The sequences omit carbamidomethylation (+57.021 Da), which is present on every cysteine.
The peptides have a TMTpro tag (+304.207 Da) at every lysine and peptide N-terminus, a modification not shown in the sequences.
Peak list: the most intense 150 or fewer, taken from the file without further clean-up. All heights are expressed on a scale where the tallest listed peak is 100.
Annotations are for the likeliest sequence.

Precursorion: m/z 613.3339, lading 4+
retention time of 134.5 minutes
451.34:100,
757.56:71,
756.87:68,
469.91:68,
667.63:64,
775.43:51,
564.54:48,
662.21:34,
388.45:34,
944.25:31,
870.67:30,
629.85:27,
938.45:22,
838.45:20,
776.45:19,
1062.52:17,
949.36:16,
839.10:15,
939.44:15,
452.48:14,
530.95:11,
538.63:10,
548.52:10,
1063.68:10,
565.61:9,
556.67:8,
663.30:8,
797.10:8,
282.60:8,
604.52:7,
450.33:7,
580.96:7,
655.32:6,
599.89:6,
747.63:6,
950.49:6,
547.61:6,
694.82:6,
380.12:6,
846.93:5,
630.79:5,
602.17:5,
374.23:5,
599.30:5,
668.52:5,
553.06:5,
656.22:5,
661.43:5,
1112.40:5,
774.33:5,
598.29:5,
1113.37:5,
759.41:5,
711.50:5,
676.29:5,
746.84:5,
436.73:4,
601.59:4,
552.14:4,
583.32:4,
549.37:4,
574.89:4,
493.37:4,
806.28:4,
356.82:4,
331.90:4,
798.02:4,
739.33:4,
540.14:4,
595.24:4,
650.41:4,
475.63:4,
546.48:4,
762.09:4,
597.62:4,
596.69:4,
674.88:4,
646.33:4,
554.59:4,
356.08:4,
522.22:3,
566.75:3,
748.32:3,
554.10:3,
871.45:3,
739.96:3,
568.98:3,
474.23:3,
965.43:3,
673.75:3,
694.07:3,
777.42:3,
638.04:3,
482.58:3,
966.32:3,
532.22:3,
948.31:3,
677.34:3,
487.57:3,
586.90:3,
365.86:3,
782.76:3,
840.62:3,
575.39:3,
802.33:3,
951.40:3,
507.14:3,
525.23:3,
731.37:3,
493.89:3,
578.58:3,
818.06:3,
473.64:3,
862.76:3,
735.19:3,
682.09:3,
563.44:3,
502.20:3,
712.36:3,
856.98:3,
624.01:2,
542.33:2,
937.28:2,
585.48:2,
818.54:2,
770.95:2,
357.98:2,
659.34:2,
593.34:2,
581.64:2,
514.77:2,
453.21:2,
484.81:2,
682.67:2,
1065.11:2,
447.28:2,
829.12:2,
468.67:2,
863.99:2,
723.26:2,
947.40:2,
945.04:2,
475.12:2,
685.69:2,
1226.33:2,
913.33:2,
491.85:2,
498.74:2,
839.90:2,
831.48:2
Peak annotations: 451.34 is y1, 564.54 is y2, 711.50 is y3, 756.87 is y10++, 838.45 is y11++, 548.52 is b3, 662.21 is b4, 775.43 is b5, 388.45 is b5++, 938.45 is b6, 469.91 is b6++, 797.10 is b12++, 870.67 is b13++, 944.25 is b14++, 452.48 is y1 13C, 549.37 is b3 13C, 565.61 is y2 13C, 663.30 is b4 13C, 712.36 is y3 13C, 776.45 is b5 13C, 939.44 is b6 13C
Best hit: GGENIYPAELEDFFLK
Probability correct: 99%
Molecular formula: C102[13C]14H174N20[15N]4O33; Explained intensity: 47%; Protein match: Medium-chain acyl-CoA ligase ACSF2, mitochondrial (Acsf2, Q8VCW8); Protein positions: 516-531; Protein's organism: Mus musculus

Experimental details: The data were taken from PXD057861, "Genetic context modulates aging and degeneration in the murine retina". The sample under study is from Mus musculus. Sample conditions: material: retina; mixed conditions: nine mouse strains at 4, 12 and 18 months, both sexes, plus pooled carrier channel. Enzyme: trypsin. For these measurements the instrument was Orbitrap Eclipse and fragmentation was done by CID. Fragments were measured at unit resolution, so match them within 0.5 m/z.